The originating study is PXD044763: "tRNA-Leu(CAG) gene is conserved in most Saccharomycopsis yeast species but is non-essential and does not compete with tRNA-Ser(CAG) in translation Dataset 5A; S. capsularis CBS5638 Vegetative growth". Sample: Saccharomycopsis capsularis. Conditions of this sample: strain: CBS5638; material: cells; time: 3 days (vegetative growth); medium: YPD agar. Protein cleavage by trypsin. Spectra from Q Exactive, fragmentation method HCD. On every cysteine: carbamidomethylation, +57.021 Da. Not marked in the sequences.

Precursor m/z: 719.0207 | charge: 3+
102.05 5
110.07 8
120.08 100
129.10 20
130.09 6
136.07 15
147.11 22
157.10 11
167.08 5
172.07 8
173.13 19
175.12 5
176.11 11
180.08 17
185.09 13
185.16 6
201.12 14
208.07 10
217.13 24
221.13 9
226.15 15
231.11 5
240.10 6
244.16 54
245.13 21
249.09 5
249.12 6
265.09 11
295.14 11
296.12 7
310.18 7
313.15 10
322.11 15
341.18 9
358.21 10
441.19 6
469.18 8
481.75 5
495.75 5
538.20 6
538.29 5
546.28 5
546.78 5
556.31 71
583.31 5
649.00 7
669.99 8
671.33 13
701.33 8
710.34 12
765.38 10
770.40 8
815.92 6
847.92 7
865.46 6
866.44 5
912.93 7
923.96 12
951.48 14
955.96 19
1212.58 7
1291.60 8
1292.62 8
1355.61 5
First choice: FPSEIRPFYTM(ox)VDPTNPK (prob. 90%)
Modifications: oxidation on M11
Explained intensity: 62%
Bonds covered: 9 of 17
Observed mass: 2154.040 Da
Ions assigned:
ion	m/z
imm. F	120.08
y5	556.31
y2	244.16
a2	217.13
y1	147.11
b2	245.13
y1-H2O	129.10
y16^2+	955.96
imm. Y	136.07
y2-H2O	226.15
y6	671.33
int(PS)	185.09
y16-CH4SO^2+	923.96
int(PS-CO)	157.10
int(PTN-H2O)	295.14
int(PTN)	313.15
y3	358.21
y4-H2O^2+	221.13
y3-NH3	341.18
y7	770.40
y17^3+	669.99
y14^2+	847.92
y1-NH3	130.09
int(TM(ox))	249.09
int(PS-H2O)	167.08
imm. E	102.05